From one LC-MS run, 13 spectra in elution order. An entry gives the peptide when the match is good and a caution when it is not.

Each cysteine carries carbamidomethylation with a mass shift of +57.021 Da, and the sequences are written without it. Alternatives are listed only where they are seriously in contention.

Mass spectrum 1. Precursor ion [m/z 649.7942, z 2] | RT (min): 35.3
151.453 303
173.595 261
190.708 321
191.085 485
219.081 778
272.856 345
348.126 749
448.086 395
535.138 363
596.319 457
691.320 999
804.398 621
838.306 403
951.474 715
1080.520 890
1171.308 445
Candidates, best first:
1. M[Oxidation]AEFLYEHSR, probable
Mods: oxidation on M1
Chemical formula: C57H83N15O18S
Error: -1.8 ppm
Protein's organism: Zalophus californianus
Neutral mass: 1297.574 Da
Explained peaks: 191.085 a2 | 219.081 b2 | 348.126 b3 | 691.320 y5 | 804.398 y6 | 951.474 y7 | 1080.520 y8

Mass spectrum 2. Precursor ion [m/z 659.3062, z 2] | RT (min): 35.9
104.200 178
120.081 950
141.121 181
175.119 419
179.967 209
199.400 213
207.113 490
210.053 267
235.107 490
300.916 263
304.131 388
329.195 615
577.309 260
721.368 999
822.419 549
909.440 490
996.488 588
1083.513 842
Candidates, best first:
1. FSSSSTGSTFPGR, secure
Mods: none
Chemical formula: C56H84N16O21
Error: -1.4 ppm
Protein's organism: Zalophus californianus
Neutral mass: 1316.598 Da
Explained peaks: 120.081 imm. F | 175.119 y1 | 207.113 a2 | 235.107 b2 | 304.131 b3-H2O | 329.195 y3 | 577.309 y5 | 721.368 y7 | 822.419 y8 | 909.440 y9 | 996.488 y10 | 1083.513 y11

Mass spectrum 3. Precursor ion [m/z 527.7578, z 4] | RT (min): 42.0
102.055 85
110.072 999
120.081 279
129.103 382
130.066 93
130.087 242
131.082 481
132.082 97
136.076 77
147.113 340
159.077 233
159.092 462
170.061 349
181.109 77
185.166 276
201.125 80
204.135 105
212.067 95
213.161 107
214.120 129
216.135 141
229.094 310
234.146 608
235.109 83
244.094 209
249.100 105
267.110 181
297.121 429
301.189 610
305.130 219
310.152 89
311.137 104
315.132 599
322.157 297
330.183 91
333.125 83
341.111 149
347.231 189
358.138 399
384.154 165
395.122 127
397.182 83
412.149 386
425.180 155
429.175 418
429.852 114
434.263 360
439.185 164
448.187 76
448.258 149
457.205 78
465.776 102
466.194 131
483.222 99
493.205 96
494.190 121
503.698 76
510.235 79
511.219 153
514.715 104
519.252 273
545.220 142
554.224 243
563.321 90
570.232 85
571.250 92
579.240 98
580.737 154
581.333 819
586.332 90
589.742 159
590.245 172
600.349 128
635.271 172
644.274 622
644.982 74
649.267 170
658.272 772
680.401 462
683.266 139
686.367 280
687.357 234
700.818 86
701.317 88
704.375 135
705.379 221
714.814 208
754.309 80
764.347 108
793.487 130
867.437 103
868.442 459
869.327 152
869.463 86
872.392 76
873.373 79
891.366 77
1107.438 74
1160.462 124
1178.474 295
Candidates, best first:
1. SAEHEEADHTAHLVFSLSK, secure
Mods: none
Chemical formula: C91H138N26O32
Error: +2.4 ppm
Protein's organism: Zalophus californianus
Neutral mass: 2107.002 Da
Explained peaks: 102.055 imm. E | 110.072 imm. H | 120.081 imm. F | 129.103 y1-H2O | 130.087 y1-NH3 | 131.082 a2 | 147.113 y1 | 159.077 b2 | 185.166 int LV-CO | 201.125 int SL | 213.161 int LV | 216.135 y2-H2O | 234.146 y2 | 235.109 int FS | 249.100 int EH-H2O | 267.110 int EH | 310.152 int HTA | 347.231 y3 | 397.182 a4 | 425.180 b4 | 434.263 y4 | 439.185 b12 3+ | 465.776 y8 2+ | 503.698 b9 2+ | 545.220 b10-H2O 2+ | 554.224 b5 | 563.321 y5-H2O | 580.737 b11-H2O 2+ | 581.333 y5 | 589.742 b11 2+ | 590.245 b11 2+ iso1 | 649.267 b12-H2O 2+ | 658.272 b12 2+ | 680.401 y6 | 683.266 b6 | 704.375 y13-H2O 2+ | 714.814 b13 2+ | 754.309 b7 | 764.347 b14 2+ | 793.487 y7 | 869.327 b8 | 872.392 b16-H2O 2+ | 1107.438 b10 | 1160.462 b11-H2O | 1178.474 b11

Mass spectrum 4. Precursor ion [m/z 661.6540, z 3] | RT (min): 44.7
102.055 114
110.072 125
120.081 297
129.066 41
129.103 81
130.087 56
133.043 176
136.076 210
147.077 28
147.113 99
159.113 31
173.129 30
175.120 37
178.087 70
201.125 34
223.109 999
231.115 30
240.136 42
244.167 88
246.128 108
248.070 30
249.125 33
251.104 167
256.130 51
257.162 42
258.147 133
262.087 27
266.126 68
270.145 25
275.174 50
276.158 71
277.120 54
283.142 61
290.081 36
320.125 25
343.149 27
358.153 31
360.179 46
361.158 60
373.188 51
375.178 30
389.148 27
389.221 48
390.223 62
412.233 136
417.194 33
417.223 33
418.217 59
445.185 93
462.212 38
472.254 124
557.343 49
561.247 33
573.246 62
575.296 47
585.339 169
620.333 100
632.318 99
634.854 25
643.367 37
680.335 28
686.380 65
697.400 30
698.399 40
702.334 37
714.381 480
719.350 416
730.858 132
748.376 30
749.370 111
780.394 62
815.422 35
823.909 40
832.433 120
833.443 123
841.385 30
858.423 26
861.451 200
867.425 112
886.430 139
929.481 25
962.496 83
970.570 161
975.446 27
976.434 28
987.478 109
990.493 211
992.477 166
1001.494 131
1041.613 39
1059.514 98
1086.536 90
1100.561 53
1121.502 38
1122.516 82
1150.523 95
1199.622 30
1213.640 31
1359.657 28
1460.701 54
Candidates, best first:
1. TRDVIEFECISGYHQK selected as M+1, secure
Mods: only the fixed ones
Chemical formula: C86H132N24O28S
Protein's organism: Zalophus californianus
Neutral mass: 1981.940 Da (M+1 peak)
Explained peaks: 102.055 imm. E | 110.072 imm. H | 120.081 imm. F | 129.103 y1-H2O | 130.087 y1-NH3 | 133.043 imm. C(cam) | 136.076 imm. Y | 147.113 y1 | 257.162 y2-H2O | 258.147 y2-NH3 | 275.174 y2 | 358.153 int GYH | 360.179 y6 2+ | 361.158 int CIS | 373.188 b3 | 412.233 y3 | 445.185 int SGYH | 472.254 b4 | 557.343 a5 | 575.296 y4 | 585.339 b5 | 632.318 y5 | 714.381 b6 | 719.350 y6 | 832.433 y7 | 833.443 y7 iso1 | 861.451 b7 | 962.496 a8 | 975.446 y8-NH3 | 990.493 b8 | 1121.502 y9 | 1150.523 b9

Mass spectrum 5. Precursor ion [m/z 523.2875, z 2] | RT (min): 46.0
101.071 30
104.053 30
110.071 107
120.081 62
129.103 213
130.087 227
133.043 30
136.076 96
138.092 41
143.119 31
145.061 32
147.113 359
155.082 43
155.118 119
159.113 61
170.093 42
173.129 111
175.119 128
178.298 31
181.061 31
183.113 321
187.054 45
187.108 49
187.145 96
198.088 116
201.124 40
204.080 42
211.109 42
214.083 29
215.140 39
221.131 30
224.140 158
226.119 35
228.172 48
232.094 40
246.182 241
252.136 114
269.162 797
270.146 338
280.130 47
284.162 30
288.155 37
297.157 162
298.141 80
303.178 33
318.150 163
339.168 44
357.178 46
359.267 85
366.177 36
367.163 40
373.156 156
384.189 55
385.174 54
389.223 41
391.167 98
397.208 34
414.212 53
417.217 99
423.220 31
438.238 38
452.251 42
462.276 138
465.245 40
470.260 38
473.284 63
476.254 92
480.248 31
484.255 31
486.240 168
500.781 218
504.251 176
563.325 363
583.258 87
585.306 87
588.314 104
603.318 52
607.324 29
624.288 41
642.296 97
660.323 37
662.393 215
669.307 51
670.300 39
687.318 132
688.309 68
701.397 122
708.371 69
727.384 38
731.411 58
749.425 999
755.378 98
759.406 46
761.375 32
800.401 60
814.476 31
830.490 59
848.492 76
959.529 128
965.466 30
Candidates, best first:
1. SGSLLN[Deamidated]NAIR, favoured
Neutral mass: 1044.560 Da
Explained peaks: 145.061 b2 | 175.119 y1 | 214.083 b3-H2O | 232.094 b3 | 473.284 y4 | 588.314 y5 | 670.300 b7-NH3 | 701.397 y6 | 814.476 y7

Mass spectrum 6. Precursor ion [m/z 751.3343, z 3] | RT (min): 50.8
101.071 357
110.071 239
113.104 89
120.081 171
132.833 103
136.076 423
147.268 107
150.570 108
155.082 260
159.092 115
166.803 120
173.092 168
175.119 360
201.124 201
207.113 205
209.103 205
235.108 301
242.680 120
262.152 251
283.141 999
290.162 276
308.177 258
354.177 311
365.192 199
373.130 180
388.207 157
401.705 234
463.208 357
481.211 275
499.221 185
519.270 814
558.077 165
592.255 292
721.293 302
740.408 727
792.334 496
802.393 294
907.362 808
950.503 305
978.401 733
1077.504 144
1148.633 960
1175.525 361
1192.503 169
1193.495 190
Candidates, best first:
1. HAVGPGPWQEDVADAEECAGR selected as M+1, secure
Mods: only the fixed ones
Chemical formula: C94H139N29O34S
Protein's organism: Zalophus californianus
Neutral mass: 2250.981 Da (M+1 peak)
Explained peaks: 101.071 imm. Q | 110.071 imm. H | 155.082 int GP | 159.092 imm. W | 175.119 y1 | 209.103 b2 | 290.162 b3-H2O | 308.177 b3 | 365.192 b4 | 401.705 b8 2+ | 463.208 y4 | 519.270 b6 | 592.255 y5 | 721.293 y6 | 792.334 y7 | 802.393 b8 | 907.362 y8 | 978.401 y9 | 1192.503 y11

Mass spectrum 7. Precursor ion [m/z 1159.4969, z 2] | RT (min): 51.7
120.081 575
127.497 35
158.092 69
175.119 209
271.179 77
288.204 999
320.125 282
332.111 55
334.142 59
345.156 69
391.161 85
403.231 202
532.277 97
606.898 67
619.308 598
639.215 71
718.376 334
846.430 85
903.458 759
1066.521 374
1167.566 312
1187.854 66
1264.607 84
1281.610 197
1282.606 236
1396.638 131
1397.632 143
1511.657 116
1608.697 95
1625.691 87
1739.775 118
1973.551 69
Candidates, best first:
1. GDFASTNNN[Deamidated]DNTYGQVSEDLR, favoured
2. GDFASTNNNDN[Deamidated]TYGQVSEDLR, outside chance
Protein's organism: Zalophus californianus
Neutral mass: 2316.979 Da
Explained peaks (first sequence): 120.081 imm. F | 158.092 y1-NH3 | 175.119 y1 | 271.179 y2-NH3 | 288.204 y2 | 320.125 b3 | 332.111 int SED | 334.142 int DFA | 391.161 b4 | 403.231 y3 | 532.277 y4 | 619.308 y5 | 718.376 y6 | 846.430 y7 | 903.458 y8 | 1066.521 y9 | 1167.566 y10 | 1281.610 y11 | 1282.606 y11 iso1 | 1396.638 y12 | 1397.632 y12 iso1 | 1511.657 y13 | 1608.697 y14-NH3 | 1625.691 y14 | 1739.775 y15

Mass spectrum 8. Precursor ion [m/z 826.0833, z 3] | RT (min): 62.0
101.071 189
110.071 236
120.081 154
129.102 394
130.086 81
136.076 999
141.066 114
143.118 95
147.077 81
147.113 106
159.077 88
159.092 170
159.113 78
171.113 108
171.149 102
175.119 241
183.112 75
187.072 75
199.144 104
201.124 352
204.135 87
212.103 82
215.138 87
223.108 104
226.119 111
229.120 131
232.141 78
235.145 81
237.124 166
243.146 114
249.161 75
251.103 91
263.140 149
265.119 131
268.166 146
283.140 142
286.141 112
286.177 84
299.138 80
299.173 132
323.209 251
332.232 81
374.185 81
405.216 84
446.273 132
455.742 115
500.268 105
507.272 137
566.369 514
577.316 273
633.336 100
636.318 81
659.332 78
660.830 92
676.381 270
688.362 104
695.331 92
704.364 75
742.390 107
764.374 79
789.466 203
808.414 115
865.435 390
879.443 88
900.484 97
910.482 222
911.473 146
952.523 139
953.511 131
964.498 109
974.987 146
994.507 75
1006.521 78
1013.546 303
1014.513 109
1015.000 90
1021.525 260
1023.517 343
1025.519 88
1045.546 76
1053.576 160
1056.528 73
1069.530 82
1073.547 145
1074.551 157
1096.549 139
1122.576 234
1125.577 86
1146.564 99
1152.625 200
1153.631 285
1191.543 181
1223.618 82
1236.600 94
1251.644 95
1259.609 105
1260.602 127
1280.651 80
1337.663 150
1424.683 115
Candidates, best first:
1. ADPNQERTIAYYTYLVMNKGK selected as M+1, secure
Mods: none
Chemical formula: C110H171N29O34S
Protein's organism: Zalophus californianus
Neutral mass: 2475.228 Da (M+1 peak)
Explained peaks: 101.071 imm. Q | 129.102 y1-H2O | 130.086 y1-NH3 | 136.076 imm. Y | 147.113 y1 | 159.077 a2 | 187.072 b2 | 204.135 y2 | 268.166 int TIA-H2O | 286.177 int TIA | 332.232 y3 | 374.185 int MNK | 446.273 y4 | 577.316 y5 | 676.381 y6 | 789.466 y7 | 952.523 y8 | 1053.576 y9 | 1096.549 b10 | 1259.609 b11 | 1260.602 b11 iso1

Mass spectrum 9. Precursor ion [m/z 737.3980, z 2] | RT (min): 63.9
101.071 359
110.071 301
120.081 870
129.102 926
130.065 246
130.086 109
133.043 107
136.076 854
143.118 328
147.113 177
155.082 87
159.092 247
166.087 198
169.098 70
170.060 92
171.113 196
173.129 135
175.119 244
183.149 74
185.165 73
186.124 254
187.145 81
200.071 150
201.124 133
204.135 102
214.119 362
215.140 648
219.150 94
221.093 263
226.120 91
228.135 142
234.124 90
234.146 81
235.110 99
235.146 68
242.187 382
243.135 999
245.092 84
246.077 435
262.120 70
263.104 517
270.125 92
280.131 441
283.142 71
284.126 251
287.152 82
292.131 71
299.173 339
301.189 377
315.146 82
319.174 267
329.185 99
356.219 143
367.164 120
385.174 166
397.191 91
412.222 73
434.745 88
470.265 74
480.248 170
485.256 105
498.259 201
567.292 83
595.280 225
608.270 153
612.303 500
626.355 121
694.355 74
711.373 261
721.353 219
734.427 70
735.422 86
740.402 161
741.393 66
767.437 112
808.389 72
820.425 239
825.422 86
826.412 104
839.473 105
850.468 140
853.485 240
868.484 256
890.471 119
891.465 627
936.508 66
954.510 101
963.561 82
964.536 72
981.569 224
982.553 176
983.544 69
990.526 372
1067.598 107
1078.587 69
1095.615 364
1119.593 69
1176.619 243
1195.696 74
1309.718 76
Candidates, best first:
1. LELKPGETLNVNF, secure
Mods: none
Chemical formula: C67H108N16O21
Error: -4.1 ppm
Protein's organism: Zalophus californianus
Neutral mass: 1472.781 Da
Explained peaks: 120.081 imm. F | 166.087 y1 | 215.140 a2 | 243.135 b2 | 262.120 y2-H2O | 263.104 y2-NH3 | 280.131 y2 | 284.126 int PGE | 329.185 int TLN | 356.219 b3 | 385.174 int PGET | 412.222 int KPGE | 434.745 b8 2+ | 498.259 int PGETL | 612.303 int PGETLN | 767.437 b7 | 850.468 b8-H2O | 868.484 b8 | 963.561 b9-H2O | 964.536 b9-NH3 | 981.569 b9 | 1078.587 b10-NH3 | 1095.615 b10

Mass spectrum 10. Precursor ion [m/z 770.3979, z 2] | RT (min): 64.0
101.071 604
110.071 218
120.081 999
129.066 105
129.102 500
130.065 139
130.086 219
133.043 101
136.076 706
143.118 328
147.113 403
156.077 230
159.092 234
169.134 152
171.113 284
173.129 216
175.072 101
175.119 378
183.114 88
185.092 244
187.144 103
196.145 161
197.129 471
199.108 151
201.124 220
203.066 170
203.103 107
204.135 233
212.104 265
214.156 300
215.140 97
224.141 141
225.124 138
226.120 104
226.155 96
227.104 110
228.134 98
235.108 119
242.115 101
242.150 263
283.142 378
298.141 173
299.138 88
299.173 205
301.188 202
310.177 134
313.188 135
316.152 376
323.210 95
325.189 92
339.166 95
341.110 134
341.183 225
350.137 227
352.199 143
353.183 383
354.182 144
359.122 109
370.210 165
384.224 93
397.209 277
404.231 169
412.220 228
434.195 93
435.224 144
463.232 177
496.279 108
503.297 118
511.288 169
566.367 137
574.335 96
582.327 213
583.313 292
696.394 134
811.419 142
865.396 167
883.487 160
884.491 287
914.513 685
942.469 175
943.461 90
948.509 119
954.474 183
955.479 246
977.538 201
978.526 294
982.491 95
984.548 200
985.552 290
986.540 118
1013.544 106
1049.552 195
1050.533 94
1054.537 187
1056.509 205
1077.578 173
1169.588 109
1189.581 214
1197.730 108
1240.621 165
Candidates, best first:
1. QLQLNMDISVSYK selected as M+1, secure
Mods: none
Chemical formula: C67H111N17O22S
Protein's organism: Zalophus californianus
Neutral mass: 1538.781 Da (M+1 peak)
Explained peaks: 101.071 a1 | 129.102 y1-H2O | 130.086 y1-NH3 | 136.076 imm. Y | 147.113 y1 | 214.156 a2 | 224.141 b2-H2O | 225.124 b2-NH3 | 242.150 b2 | 298.141 int DIS-H2O | 310.177 y2 | 316.152 int DIS | 352.199 b3-H2O | 353.183 b3-NH3 | 370.210 b3 | 397.209 y3 | 496.279 y4 | 583.313 y5 | 696.394 y6 | 811.419 y7 | 942.469 y8 | 1056.509 y9 | 1169.588 y10

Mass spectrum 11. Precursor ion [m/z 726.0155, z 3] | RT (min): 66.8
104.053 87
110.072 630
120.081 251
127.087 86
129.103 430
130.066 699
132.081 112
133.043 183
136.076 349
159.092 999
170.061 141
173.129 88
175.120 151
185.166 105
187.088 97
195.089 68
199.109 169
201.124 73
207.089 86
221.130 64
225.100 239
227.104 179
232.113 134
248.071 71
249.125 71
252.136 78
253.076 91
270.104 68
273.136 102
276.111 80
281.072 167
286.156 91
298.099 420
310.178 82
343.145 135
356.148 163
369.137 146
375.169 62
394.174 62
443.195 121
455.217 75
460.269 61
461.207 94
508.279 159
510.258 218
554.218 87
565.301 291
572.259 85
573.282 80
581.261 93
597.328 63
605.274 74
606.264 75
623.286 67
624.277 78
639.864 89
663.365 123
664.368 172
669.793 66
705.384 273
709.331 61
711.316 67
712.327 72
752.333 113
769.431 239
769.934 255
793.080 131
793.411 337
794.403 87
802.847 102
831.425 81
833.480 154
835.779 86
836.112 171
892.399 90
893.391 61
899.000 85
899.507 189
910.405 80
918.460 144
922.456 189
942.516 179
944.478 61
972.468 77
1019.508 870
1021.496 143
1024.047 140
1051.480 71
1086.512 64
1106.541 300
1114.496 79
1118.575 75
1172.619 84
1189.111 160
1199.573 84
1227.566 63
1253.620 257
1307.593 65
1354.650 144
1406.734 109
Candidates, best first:
1. QTFTYEWTVPEEVGPTYK selected as M+1, probable
Mods: none
Chemical formula: C102H143N21O32
Protein's organism: Zalophus californianus
Neutral mass: 2175.025 Da (M+1 peak)
Explained peaks: 120.081 imm. F | 129.103 y1-H2O | 136.076 imm. Y | 159.092 imm. W | 310.178 y2 | 356.148 int PEE | 455.217 int VPEE | 461.207 b4-NH3 | 508.279 y4 | 510.258 y9 2+ | 565.301 y5 | 623.286 b5-H2O | 664.368 y6 | 752.333 b6-H2O | 793.411 y7 | 922.456 y8 | 1019.508 y9 | 1118.575 y10

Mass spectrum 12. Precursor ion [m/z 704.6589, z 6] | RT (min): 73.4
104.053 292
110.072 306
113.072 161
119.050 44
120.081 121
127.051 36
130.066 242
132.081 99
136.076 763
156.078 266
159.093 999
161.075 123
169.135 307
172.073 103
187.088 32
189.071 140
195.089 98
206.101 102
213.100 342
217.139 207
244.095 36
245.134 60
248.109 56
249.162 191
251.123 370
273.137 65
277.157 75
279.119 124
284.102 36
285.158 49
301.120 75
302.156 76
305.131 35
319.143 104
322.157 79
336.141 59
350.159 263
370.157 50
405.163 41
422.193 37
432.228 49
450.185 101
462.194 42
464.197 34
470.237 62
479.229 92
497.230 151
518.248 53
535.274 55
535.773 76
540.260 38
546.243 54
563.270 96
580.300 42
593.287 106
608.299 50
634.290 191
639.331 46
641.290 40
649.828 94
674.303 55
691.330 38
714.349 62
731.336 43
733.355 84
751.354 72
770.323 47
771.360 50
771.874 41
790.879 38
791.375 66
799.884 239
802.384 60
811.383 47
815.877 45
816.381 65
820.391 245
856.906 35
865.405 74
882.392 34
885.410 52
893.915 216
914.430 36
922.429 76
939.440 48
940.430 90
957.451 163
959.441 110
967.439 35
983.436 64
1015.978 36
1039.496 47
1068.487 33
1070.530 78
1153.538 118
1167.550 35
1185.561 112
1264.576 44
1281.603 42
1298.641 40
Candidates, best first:
1. MFGNLQGLTMHVGDEVNWYLMGMGNEIDLHSVHFHGH, secure
Mods: none
Chemical formula: C187H272N52O53S4
Error: +0.6 ppm
Protein's organism: Zalophus californianus
Neutral mass: 4221.910 Da
Explained peaks: 104.053 imm. M | 110.072 imm. H | 120.081 imm. F | 136.076 imm. Y | 156.078 y1 | 159.093 imm. W | 161.075 int MG-CO | 172.073 int GN | 189.071 int MG | 195.089 y2-H2O | 213.100 y2 | 217.139 int LM-CO | 244.095 int NE | 245.134 int LM | 249.162 int YL-CO | 251.123 a2 | 277.157 int YL | 279.119 b2 | 285.158 int GNL | 302.156 int LMG | 319.143 int FGN | 336.141 b3 | 350.159 y3 | 370.157 int TMH | 432.228 int FGNL | 450.185 b4 | 464.197 int NWY | 479.229 y8 2+ | 497.230 y4 | 535.274 a5 | 535.773 y9 2+ | 546.243 b5-NH3 | 563.270 b5 | 593.287 y10 2+ | 634.290 y5 | 649.828 y11 2+ | 674.303 b6-NH3 | 691.330 b6 | 714.349 y12 2+ | 733.355 y6 | 751.354 b14 2+ | 790.879 y14-H2O 2+ | 791.375 y14-NH3 2+ | 799.884 y14 2+ | 802.384 y7-H2O | 815.877 b15 2+ | 816.381 b15 2+ iso1 | 820.391 y7 | 856.906 b16-NH3 2+ | 865.405 b16 2+ | 885.410 y16-NH3 2+ | 893.915 y16 2+ | 922.429 b17 2+ | 939.440 y8-H2O | 957.451 y8 | 959.441 y17 2+ | 1015.978 y18 2+ | 1070.530 y9 | 1153.538 b20 2+ | 1167.550 y10-H2O | 1185.561 y10 | 1298.641 y11

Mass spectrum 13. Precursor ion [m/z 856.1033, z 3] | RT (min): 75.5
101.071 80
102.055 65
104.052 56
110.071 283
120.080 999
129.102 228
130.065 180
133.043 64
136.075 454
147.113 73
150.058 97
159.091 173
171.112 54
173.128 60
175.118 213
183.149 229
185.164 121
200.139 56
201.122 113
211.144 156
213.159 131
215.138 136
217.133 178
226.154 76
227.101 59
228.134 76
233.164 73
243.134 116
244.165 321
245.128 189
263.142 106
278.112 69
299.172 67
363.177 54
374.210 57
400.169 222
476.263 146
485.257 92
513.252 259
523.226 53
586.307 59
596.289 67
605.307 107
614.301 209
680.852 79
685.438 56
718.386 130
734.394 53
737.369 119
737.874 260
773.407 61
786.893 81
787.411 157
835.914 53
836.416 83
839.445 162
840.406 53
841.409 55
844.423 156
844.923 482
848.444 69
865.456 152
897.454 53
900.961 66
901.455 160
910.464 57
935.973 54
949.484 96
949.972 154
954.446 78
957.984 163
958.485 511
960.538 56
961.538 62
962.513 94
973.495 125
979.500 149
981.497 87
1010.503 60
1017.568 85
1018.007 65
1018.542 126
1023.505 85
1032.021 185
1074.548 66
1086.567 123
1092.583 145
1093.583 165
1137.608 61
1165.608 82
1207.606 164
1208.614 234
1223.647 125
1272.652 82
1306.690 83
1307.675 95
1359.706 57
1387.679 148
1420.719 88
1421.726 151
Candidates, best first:
1. GRFPLYNLGFGHNVDLNFLEIM, secure
Mods: none
Chemical formula: C120H176N30O31S
Error: +1.6 ppm
Protein's organism: Zalophus californianus
Neutral mass: 2565.288 Da
Explained peaks: 102.055 imm. E | 104.052 imm. M | 110.071 imm. H | 120.080 imm. F | 136.075 imm. Y | 150.058 y1 | 263.142 y2 | 374.210 int PLY | 734.394 b6 | 737.369 b13 2+ | 786.893 b14 2+ | 835.914 b15-NH3 2+ | 836.416 b15-NH3 2+ iso1 | 844.423 b15 2+ | 848.444 b7 | 900.961 b16 2+ | 949.484 b17-NH3 2+ | 957.984 b17 2+ | 961.538 b8 | 1018.542 b9 | 1165.608 b10 | 1207.606 y10 | 1208.614 y10 iso1 | 1359.706 b12

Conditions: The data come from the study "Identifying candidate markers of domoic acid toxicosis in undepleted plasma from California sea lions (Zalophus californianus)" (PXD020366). This one is from Zalophus californianus. Protein digestion was performed with trypsin. Data were collected on Orbitrap Fusion Lumos.